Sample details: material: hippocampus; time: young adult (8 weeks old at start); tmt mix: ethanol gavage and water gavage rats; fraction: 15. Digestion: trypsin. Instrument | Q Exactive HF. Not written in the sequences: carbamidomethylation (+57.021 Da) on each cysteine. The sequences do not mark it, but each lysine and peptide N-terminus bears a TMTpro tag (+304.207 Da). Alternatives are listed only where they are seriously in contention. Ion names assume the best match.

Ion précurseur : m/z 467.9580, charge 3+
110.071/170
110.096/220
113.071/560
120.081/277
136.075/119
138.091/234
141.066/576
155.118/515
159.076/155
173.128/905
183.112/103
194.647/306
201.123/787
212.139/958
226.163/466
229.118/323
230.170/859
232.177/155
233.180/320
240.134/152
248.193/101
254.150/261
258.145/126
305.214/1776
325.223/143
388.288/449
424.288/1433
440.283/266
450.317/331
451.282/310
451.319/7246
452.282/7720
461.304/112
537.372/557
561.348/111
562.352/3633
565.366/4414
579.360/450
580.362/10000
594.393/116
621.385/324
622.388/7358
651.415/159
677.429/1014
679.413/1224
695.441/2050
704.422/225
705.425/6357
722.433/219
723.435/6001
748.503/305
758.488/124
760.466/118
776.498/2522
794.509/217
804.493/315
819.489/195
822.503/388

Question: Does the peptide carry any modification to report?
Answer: None.

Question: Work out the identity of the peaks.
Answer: 451.319 -> y1 +K; 226.163 -> y1++; 580.362 -> y2 +E; 452.282 -> b1 +F; 565.366 -> b2 +L; 622.388 -> b3 +G; 723.435 -> b4 +T; 822.503 -> b5 +V; 562.352 -> y2-H2O; 819.489 -> y5-H2O; 705.425 -> b4-H2O; 804.493 -> b5-H2O; 424.288 -> a1; 537.372 -> a2; 594.393 -> a3; 695.441 -> a4; 794.509 -> a5; 141.066 -> internal GT-H2O; 159.076 -> internal GT; 173.128 -> internal TV-CO; 183.112 -> internal TV-H2O; 201.123 -> internal TV; 229.118 -> internal VE; 240.134 -> internal GTV-H2O; 258.145 -> internal GTV; 120.081 -> F immonium; 305.214 -> whole tag

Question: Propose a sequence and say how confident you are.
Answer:
* FLGTVEK 99%

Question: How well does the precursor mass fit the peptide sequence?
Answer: Calculated m/z 467.9581 implies an error of -0.2 ppm.

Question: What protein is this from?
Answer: Cold shock domain-containing protein E1 (Csde1, P18395), residues 428 to 434 (shared; other genes: 1).